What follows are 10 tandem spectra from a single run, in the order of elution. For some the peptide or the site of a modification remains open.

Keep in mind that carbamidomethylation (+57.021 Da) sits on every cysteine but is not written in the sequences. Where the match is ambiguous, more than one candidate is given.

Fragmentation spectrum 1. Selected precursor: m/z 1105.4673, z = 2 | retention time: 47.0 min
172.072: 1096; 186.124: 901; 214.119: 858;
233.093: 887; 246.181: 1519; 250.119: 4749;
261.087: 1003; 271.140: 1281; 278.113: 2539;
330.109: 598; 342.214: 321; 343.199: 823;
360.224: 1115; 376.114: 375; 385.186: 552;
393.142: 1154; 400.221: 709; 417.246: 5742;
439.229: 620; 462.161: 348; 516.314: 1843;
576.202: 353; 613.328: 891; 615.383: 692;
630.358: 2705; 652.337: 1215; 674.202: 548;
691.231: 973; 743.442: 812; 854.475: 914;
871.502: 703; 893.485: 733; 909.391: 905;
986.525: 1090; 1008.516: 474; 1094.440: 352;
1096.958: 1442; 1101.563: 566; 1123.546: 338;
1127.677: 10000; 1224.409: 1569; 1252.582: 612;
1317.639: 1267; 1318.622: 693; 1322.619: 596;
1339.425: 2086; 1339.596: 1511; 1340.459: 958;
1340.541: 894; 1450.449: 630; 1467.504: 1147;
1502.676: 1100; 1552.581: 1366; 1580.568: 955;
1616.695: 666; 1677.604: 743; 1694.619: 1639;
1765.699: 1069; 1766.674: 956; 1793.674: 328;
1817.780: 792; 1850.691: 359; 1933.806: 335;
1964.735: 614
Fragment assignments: y2 +VK (246.181), y3 +N (360.224), y4 +G (417.246), y5 +V (516.314), y6 +N (630.358), y7 +I (743.442), y8 +Q (871.502), y9 +D (986.525), y10 +D (1101.563), y11 +E[Cation:Na] (1252.582), y12 +S (1339.596), y13 +Y (1502.676), y14 +N (1616.695), y16 +SN (1817.780), y16++ (909.391), b2 +NY (278.113), b3 +D (393.142), b10 (1224.409), b11 +D (1339.425), b12 +Q (1467.504), b13 +I (1580.568), b14 +N (1694.619), b15 +V (1793.674), b16 +G (1850.691), b17 +N (1964.735), y3-H2O (342.214), y3-NH3 (343.199), y4-NH3 (400.221), y6-NH3 (613.328), y8-NH3 (854.475), b2-NH3 (261.087), b3-NH3 (376.114), b4-H2O (462.161), b5-H2O (576.202), b6-NH3 (691.231), b12-NH3 (1450.449), b14-NH3 (1677.604), a2 (250.119), a13 (1552.581), a15 (1765.699), p-NH3++ (1096.958), GN internal (172.072), NV-CO internal (186.124), NV internal (214.119), NVG internal (271.140), NVGN internal (385.186)
Leading candidate: NYDSNNYSEDDQINVGNVK with a sodium ion in place of a proton (+21.982 Da) (unlocalised) (fairly confident, 90%)

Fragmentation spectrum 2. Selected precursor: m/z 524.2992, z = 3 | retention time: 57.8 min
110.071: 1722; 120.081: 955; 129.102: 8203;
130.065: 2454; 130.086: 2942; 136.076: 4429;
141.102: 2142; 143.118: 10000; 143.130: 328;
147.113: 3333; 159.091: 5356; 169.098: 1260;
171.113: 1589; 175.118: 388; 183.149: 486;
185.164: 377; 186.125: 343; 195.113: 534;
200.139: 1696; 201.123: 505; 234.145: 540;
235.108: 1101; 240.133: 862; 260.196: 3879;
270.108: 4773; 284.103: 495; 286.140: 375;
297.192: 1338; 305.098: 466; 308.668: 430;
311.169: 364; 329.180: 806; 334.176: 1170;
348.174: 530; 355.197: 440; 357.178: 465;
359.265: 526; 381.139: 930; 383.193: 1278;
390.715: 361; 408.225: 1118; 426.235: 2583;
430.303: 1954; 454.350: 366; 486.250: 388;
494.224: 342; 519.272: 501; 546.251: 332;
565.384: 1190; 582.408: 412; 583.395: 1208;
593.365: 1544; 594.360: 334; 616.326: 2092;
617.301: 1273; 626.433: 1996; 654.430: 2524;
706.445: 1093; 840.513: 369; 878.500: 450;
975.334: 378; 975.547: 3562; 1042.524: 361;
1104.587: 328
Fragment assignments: y1 +K (147.113), y2 +S (234.145), y5 +GDL (519.272), y6 +P (616.326), y6++ (308.668), b5 (583.395), b6 +A (654.430), b7 +W (840.513), y1-H2O (129.102), y1-NH3 (130.086), y7-NH3++ (357.178), b5-H2O (565.384), a6 (626.433), PGD internal (270.108), GDL internal (286.140), PGDL internal (383.193), imm W (159.091)
Leading candidate: RIIVTAWNPGDLSK as its M+1 isotope (confident, 99%)

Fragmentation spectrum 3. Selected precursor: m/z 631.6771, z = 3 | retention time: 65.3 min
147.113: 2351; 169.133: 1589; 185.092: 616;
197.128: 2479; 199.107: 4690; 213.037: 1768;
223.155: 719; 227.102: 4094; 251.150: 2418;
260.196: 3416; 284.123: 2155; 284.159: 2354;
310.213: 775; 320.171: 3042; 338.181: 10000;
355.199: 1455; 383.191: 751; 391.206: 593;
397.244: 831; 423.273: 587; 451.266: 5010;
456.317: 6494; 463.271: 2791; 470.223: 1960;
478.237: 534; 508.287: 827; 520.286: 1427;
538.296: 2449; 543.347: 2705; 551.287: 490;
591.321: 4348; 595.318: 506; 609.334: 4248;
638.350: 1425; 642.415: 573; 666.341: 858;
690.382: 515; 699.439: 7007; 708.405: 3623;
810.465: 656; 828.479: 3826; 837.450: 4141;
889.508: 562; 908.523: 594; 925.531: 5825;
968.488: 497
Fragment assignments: y1 +K (147.113), y2 +I (260.196), y4 +PV (456.317), b3 +SIH (338.181), b4 +I (451.266), b5 +S (538.296), b6 +A (609.334), b7 +V (708.405), b3-H2O (320.171), b5-H2O (520.286), b6-H2O (591.321), a4 (423.273), PV-CO internal (169.133), PV internal (197.128), TP internal (199.107), IH-CO internal (223.155), PE internal (227.102), IH internal (251.150), PEG internal (284.123), PVI internal (310.213), GVTP internal (355.199), PEGV internal (383.191), VTPV internal (397.244)
Leading candidate: SIHISAVN[Deamidated]MPEGVTPVIK (fairly confident, 85%)

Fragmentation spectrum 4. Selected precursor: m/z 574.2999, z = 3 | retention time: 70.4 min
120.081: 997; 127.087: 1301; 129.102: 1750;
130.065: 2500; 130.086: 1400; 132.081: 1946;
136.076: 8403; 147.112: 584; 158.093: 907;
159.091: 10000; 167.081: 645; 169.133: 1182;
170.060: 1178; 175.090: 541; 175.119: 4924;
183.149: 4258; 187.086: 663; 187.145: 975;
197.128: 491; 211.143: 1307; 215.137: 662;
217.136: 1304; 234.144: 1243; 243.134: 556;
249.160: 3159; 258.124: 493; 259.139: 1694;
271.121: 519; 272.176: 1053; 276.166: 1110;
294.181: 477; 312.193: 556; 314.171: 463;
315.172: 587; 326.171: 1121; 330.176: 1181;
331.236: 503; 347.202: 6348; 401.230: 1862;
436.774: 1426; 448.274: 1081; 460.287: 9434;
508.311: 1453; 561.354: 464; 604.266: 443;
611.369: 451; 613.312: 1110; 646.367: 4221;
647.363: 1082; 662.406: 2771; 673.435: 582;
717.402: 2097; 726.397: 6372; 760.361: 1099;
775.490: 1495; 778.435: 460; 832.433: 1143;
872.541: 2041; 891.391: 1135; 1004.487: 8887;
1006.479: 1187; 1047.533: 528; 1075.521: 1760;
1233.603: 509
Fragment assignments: none
Leading candidate: unknown

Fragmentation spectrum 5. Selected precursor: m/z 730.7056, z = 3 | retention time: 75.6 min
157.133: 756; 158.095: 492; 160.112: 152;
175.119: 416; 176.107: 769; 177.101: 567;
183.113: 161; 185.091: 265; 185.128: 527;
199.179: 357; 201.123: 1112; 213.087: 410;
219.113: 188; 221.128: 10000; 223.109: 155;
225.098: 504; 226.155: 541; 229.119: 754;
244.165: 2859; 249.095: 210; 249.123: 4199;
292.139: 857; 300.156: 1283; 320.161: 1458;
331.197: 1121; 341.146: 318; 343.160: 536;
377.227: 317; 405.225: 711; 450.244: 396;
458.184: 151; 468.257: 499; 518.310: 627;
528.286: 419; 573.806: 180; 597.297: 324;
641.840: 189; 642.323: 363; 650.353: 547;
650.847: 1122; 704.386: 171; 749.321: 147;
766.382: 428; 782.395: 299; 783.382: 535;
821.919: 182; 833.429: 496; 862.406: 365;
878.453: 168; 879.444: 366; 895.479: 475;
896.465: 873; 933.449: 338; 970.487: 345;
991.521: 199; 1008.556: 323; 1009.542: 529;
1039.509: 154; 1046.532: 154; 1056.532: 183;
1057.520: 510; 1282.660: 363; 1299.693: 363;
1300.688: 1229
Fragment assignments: y2 +PK (244.165), y3 +S (331.197), y4 +H (468.257), y5 +Q[Deamidated] (597.297), y6 +W (783.382), y7 +L (896.465), y8 +I (1009.542), y9++ +H (573.806), y11 +PG (1300.688), y11++ (650.847), y14++ +LND (821.919), y15++ +D (879.444), b2 +TF (249.123), b3 +A (320.161), y2-H2O (226.155), y4-H2O (450.244), y7-H2O (878.453), y8-H2O (991.521), y11-H2O (1282.660), y11-H2O++ (641.840), y11-NH3++ (642.323), a2 (221.128), AL-CO internal (157.133), SP internal (185.091), AL internal (185.128), LD-CO internal (201.123), DP internal (213.087), FA internal (219.113), HS internal (225.098), LD internal (229.119), PGH internal (292.139), ALD internal (300.156), DLN internal (343.160), PGHI internal (405.225), PGHIL internal (518.310), PGHILW internal (704.386)
Leading candidate: TFALDLNDPGHILWQ[Deamidated]HSPK (confident, 99%)

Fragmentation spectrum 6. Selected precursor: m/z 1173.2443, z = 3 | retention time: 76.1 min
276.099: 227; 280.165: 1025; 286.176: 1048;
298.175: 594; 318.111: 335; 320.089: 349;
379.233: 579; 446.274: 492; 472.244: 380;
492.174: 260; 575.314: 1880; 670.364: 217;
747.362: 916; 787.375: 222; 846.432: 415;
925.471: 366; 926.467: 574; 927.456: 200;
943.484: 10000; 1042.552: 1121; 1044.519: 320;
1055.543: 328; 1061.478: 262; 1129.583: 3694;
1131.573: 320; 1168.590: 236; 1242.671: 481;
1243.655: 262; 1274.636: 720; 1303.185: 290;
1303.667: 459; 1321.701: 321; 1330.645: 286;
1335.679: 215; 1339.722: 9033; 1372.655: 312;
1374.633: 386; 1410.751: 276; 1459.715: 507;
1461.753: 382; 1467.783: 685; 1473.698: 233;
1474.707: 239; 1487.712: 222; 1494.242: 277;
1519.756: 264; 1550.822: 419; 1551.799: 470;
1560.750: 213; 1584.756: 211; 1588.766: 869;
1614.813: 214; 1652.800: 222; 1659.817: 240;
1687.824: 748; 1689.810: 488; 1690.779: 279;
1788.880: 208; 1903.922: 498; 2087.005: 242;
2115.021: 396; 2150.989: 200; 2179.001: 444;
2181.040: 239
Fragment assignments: none
Leading candidate: no peptide assigned

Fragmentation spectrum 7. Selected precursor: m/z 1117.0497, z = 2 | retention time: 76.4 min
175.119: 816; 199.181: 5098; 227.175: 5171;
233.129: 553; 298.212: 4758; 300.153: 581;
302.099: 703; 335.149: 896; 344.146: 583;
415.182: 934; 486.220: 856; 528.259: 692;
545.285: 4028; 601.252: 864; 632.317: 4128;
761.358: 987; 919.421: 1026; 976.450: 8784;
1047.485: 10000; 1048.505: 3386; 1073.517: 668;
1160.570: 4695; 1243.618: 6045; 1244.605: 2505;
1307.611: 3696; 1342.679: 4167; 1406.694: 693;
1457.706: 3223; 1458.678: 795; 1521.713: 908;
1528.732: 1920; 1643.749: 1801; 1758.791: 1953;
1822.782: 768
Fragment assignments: none
Leading candidate: unknown

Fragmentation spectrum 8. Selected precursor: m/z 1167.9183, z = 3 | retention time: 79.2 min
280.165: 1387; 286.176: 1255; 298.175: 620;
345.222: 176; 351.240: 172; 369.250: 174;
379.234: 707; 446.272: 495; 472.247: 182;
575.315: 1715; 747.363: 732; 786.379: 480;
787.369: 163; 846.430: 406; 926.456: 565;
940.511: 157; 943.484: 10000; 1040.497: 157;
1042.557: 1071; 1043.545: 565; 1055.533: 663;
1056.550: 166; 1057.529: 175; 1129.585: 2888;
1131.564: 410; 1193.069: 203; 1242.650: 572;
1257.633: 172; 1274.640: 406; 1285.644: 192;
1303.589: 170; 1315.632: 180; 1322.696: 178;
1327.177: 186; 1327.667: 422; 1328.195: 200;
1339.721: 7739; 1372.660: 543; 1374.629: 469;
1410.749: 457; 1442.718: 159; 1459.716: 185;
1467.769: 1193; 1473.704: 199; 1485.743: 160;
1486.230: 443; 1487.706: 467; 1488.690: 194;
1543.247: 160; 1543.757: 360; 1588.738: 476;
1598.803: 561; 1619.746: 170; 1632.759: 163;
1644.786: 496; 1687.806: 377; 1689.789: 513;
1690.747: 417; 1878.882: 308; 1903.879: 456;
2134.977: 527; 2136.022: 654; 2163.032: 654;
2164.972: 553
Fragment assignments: y3 +LGR (345.222), y4 +T (446.272), y5 +E (575.315), y7 +GD (747.363), y8 +V (846.430), y9 +P (943.484), y9++ (472.247), y10 +V (1042.557), y11 +S (1129.585), y13 +PI (1339.721), y26++ (1327.177), y29++ +STE (1485.743), b3 +TIA (286.176), b12 (1274.640), b14 +GQ (1459.716), b21 (2163.032), y9-NH3 (926.456), y13-NH3 (1322.696), SPI-H2O internal (280.165), SPI internal (298.175), y26++ M+1 (1327.667)
Leading candidate: TIAMDSTEGLVRGQE[Methyl]VSD[Methyl]TGSPISVPVGDETLGR (doubtful, 35%)

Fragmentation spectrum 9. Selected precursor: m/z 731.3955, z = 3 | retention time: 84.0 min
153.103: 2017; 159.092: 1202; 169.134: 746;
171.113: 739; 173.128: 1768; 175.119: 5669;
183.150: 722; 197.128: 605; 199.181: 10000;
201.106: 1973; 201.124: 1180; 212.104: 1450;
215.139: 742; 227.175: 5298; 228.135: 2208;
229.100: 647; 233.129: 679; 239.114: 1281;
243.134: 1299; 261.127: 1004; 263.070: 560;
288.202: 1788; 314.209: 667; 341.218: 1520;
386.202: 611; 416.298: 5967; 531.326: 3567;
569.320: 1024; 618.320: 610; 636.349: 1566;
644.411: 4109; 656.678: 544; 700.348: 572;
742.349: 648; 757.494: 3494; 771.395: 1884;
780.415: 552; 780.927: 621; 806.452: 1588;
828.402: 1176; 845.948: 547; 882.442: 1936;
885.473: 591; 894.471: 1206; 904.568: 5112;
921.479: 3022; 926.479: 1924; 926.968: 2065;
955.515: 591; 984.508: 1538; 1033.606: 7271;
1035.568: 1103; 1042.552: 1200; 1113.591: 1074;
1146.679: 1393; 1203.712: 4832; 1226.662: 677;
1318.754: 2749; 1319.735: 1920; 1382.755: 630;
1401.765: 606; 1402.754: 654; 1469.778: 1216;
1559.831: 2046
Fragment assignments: y1 +R (175.119), y2 +L (288.202), y3 +K (416.298), y4 +D (531.326), y5 +I (644.411), y6 +L (757.494), y7 +F (904.568), y8 +E (1033.606), y9 +I (1146.679), b2 +IL (227.175), b3 +N (341.218), a2 (199.181), PM-CO internal (201.106), NP internal (212.104), IE-CO internal (215.139), LN internal (228.135), PM internal (229.100), IE internal (243.134)
Leading candidate: ILNPMGTMDAIEFLIDKLR as its M+2 isotope (confident, 99%)

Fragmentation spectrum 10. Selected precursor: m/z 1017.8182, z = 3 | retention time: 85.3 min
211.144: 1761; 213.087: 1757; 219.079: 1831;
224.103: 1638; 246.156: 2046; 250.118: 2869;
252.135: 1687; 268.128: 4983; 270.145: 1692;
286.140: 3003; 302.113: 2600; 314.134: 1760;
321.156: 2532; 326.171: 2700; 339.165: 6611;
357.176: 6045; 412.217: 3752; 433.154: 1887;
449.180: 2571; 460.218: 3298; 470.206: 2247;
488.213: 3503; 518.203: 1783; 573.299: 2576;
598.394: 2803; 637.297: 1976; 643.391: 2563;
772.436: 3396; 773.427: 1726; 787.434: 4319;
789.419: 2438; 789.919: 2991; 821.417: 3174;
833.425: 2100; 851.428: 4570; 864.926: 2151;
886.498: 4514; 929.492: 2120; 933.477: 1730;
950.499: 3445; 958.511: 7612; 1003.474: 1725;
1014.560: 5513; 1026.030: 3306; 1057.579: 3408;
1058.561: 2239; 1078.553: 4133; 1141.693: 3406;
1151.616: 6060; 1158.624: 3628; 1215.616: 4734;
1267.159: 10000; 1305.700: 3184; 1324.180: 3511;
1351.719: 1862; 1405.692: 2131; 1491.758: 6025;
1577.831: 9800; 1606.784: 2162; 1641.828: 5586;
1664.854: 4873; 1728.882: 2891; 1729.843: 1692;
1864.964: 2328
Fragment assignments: y5 (637.297), y7 +TI (851.428), y8 +V (950.499), y9 +Q (1078.553), y10 +H (1215.616), y14 (1641.828), y14++ (821.417), y15++ +S (864.926), b3 +SPT (286.140), b4 +A (357.176), b5 +M (488.213), y4-CH4SO (460.218), y5-CH4SO (573.299), y7-CH4SO (787.434), y7-H2O (833.425), y8-CH4SO (886.498), y8-NH3 (933.477), y9-CH4SO (1014.560), y10-CH4SO (1151.616), y14-CH4SO (1577.831), y14-CH4SO++ (789.419), y15-CH4SO (1664.854), y17-CH4SO (1864.964), b3-H2O (268.128), b4-H2O (339.165), b5-H2O (470.206), PTA-H2O internal (252.135), PTA internal (270.145), SPE internal (314.134), MWD internal (433.154), WDF internal (449.180), y14-CH4SO++ M+1 (789.919)
Leading candidate: SPTAMWDFWSLSPESLHQVTILM[Oxidation]SDR as its M+1 isotope (fairly confident, 90%)

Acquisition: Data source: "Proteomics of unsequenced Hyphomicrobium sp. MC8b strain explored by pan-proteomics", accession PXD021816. Organism: Hyphomicrobium sp. MC8b. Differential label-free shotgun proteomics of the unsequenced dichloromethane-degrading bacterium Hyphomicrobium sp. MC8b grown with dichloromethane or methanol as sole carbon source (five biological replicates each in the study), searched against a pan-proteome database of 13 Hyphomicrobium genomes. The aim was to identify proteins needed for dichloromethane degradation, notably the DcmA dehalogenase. Sample conditions: strain: MC8b; material: cells; medium: mineral minimal medium; time: exponential phase; genome: PRJEB40967. The sample was digested using trypsin. Acquired on Q Exactive HF.